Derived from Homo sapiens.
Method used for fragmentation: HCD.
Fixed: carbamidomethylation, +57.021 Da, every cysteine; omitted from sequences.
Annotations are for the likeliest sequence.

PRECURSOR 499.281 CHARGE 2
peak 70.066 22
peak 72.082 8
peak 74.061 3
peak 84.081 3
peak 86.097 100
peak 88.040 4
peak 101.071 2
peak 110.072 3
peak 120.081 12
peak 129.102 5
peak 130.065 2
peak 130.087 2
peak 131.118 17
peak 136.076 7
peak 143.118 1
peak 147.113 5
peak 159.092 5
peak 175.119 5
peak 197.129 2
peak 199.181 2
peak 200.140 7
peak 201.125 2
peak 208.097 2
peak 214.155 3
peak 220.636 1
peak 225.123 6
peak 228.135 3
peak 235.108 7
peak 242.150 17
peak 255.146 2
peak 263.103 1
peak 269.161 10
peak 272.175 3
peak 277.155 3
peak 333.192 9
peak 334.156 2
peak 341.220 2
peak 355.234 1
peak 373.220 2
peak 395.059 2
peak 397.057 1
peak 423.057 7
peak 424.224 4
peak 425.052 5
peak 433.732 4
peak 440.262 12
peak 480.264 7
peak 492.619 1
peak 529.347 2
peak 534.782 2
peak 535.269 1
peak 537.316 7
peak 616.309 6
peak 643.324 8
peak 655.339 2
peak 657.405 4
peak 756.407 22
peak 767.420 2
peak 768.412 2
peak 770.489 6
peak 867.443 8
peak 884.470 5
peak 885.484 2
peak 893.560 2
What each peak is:
147.113	y1 +K
333.192	y2 +W
480.264	y3 +F
643.324	y4 +Y
756.407	y5 +L
884.470	y6 +Q
242.150	b2 +LQ
355.234	b3 +L
129.102	y1-H2O
130.087	y1-NH3
867.443	y6-NH3
225.123	b2-NH3
214.155	a2
277.155	int. LY
334.156	int. FW
424.224	int. LYF
84.081	Imm-K-NH3
86.097	Imm-L/I
101.071	Imm-Q
120.081	Imm-F
136.076	Imm-Y
159.092	Imm-W
Likeliest peptide: LQLYFWK
Reliability: 0.99
PTMs: none
Formula: C52H72N10O10
Neutral mass: 996.547 Da
Residues the ladder does not order: none